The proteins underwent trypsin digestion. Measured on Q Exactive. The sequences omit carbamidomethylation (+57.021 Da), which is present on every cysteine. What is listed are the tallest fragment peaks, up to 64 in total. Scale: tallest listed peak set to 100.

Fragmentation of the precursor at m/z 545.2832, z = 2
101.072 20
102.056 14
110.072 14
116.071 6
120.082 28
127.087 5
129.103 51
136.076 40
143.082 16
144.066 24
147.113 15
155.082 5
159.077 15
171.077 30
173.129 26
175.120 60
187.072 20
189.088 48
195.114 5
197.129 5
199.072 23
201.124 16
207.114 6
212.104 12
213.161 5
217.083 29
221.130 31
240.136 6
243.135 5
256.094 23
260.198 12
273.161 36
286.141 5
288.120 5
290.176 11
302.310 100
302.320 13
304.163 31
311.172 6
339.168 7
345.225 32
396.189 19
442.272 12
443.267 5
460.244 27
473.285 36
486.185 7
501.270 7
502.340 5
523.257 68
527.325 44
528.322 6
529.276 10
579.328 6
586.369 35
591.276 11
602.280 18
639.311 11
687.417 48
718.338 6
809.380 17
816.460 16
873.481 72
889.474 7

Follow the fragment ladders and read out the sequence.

Charge 2+ and m/z 545.2832 put the neutral mass of the precursor at 1088.552 Da.

Reading from the C-terminal end, the y series starts at water plus a proton (19.018):
y1 175.120: +156.102 = R
y3 345.225: +170.105 = possibly A + V, or G + L/I
y4 473.285: +128.060 = Q
y5 586.369: +113.084 = L/I
y6 687.417: +101.048 = T
y7 816.460: +129.043 = E
y8 873.481: +57.021 = G
Gap between the last y ion and the whole peptide (MH+): 216.08 = possibly D + T, or E + S

Reading, N- to C-terminus: <gap 216.08>GETLQ<gap 170.105>R (unresolved stretches are given as masses). Mass does not tell L from I, so L stands for either.

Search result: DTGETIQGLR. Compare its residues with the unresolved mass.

216.08 = DT (calculated 216.075)
170.105 = GL (calculated 170.106)
Calculated mass 1088.546 Da; observed 1088.552 Da.

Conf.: 99%
Annotation:
873.48  y8
175.12  y1
189.09  a2
687.42  y6
473.29  y4
586.37  y5
345.23  y3
217.08  b2
256.09  b3-H2O
199.07  b2-H2O
101.07  immonium Q
816.46  y7
102.06  immonium E
486.19  b5-H2O
288.12  internal-TGE